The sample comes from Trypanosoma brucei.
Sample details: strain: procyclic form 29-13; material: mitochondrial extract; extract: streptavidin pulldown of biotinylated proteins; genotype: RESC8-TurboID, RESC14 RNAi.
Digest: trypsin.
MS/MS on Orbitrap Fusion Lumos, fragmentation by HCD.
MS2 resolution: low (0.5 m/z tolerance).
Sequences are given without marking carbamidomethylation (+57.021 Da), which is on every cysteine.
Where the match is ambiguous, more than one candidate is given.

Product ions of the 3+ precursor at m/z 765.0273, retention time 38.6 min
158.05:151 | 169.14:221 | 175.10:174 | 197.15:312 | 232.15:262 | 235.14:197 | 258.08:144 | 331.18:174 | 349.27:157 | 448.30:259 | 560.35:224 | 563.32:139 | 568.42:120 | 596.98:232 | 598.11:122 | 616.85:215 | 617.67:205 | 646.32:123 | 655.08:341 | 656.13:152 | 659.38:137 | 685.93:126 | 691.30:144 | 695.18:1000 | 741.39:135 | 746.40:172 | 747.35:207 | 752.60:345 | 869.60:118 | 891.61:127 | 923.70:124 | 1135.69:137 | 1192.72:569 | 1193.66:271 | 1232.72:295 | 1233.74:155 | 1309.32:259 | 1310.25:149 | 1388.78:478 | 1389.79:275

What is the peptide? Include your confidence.
TSCVENVDPVGEDSLKDSSVR
Confidence in the match: very strong, 99%

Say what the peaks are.
ion	m/z
y13++	695.18
y11+	1192.72
y13+	1388.78
y14++	752.60
y13+ isotope	1389.79
y11+ isotope	1193.66
y4+ or b4+	448.30
y11++	596.98
b3-H2O+	331.18
y1+ or b3++	175.10
b3+	349.27
b6+	691.30
y5+	563.32
y10+	1135.69
y8+	891.61
y13-H2O++	685.93
y17++ or b17++	923.70
y12++	646.32
y10++	568.42

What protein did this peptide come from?
Uncharacterized protein (Tb09.160.0760, Q38FW3), residues 24 to 44.